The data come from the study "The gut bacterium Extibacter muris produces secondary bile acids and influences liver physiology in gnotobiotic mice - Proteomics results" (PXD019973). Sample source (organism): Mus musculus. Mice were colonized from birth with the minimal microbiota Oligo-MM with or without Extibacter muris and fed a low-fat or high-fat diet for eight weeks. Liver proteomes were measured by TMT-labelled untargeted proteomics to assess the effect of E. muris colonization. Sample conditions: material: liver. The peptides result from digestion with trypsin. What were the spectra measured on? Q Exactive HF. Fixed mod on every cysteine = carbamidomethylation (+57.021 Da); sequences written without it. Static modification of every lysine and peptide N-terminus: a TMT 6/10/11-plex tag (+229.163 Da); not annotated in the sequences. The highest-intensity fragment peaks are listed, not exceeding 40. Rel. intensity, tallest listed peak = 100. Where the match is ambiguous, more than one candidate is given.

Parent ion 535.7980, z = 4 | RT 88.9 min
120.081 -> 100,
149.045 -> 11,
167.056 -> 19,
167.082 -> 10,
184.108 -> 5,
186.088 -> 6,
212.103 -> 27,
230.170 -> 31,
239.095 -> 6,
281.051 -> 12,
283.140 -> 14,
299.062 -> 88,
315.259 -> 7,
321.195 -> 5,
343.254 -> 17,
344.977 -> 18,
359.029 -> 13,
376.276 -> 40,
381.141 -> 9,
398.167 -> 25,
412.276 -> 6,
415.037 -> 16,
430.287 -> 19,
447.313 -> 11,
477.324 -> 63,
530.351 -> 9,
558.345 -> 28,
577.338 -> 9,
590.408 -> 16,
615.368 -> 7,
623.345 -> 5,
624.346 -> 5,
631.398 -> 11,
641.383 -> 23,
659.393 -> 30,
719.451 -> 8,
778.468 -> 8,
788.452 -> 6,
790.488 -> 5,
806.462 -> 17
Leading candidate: LSQTFPNADFAEITK (prob. 99%)
Modified residues: only the fixed ones; Monoisotopic mass: 2139.1618 Da; Bonds covered: 10 of 14; From protein: Albumin (Alb, P07724); Residues: 243-257; Organism: Mus musculus; Order not shown by the fragments: P6-F10
Fragment matches:
m/z 120.081: immonium F
m/z 477.324: y2
m/z 376.276: y1
m/z 230.170: whole tag
m/z 659.393: b4
m/z 558.345: b3
m/z 212.103: int PN
m/z 398.167: int PNAD
m/z 641.383: b4-H2O
m/z 430.287: b2
m/z 806.462: b5
m/z 343.254: b1
m/z 590.408: y3
m/z 283.140: int PNA
m/z 631.398: a4
m/z 530.351: a3
m/z 719.451: y4
m/z 778.468: a5
m/z 315.259: a1
m/z 186.088: int NA
m/z 788.452: b5-H2O
m/z 412.276: b2-H2O
m/z 790.488: y5
m/z 184.108: int PN-CO